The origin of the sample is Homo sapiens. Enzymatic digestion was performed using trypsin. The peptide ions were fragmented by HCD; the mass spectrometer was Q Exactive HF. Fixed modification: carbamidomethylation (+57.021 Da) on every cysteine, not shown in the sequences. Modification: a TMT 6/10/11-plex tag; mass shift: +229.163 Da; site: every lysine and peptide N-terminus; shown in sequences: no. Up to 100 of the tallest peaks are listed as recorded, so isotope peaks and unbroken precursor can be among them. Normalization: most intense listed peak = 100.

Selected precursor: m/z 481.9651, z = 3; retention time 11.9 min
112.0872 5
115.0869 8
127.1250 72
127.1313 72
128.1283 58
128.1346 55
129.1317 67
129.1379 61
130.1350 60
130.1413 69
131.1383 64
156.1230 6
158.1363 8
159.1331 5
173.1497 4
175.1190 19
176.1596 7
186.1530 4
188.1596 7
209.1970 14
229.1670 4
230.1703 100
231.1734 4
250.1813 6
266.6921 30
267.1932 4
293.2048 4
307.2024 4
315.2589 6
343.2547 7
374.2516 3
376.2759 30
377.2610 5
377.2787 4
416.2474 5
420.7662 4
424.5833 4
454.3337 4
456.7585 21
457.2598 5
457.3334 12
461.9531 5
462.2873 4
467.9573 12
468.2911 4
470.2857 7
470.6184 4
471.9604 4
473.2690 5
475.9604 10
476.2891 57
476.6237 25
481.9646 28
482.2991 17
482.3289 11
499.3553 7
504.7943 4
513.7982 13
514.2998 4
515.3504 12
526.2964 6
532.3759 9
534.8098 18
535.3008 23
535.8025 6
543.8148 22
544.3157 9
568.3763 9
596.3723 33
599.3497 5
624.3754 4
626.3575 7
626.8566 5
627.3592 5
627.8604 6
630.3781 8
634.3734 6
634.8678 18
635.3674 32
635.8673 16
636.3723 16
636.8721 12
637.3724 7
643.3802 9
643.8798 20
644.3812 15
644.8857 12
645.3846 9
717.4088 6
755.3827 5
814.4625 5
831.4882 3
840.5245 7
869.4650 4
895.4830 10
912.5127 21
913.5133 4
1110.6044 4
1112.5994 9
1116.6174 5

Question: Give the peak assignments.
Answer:
* 376.28 = y1
* 532.38 = y2
* 266.69 = y2^2
* 831.49 = y5
* 416.25 = y5^2
* 473.27 = y6^2
* 343.25 = b1
* 499.36 = b2
* 250.18 = b2^2
* 307.20 = b3^2
* 912.51 = b6
* 456.76 = b6^2
* 534.81 = b7^2
* 515.35 = y2-17
* 630.38 = y3-17
* 717.41 = y4-17
* 814.46 = y5-17
* 596.37 = b3-17
* 895.48 = b6-17
* 526.30 = b7-17^2
* 315.26 = a1
* 475.96 = parent-18^3
* 476.29 = parent-17^3
* 481.96 = parent^3
* 112.09 = imm(R-17)
* 230.17 = whole tag
* 127.13 = tag reporter
* 127.13 = tag reporter
* 128.13 = tag reporter
* 128.13 = tag reporter
* 129.13 = tag reporter
* 129.14 = tag reporter
* 130.14 = tag reporter
* 130.14 = tag reporter
* 131.14 = tag reporter
* 231.17 = whole tag 13C
* 267.19 = y2^2 13C
* 377.28 = y1 13C
* 457.26 = b6^2 13C
* 476.62 = parent-17^3 13C
* 482.30 = parent^3 13C
* 913.51 = b6 13C

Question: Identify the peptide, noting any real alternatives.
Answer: LRNPSDRK
Match probability: 98%
Next best: n/a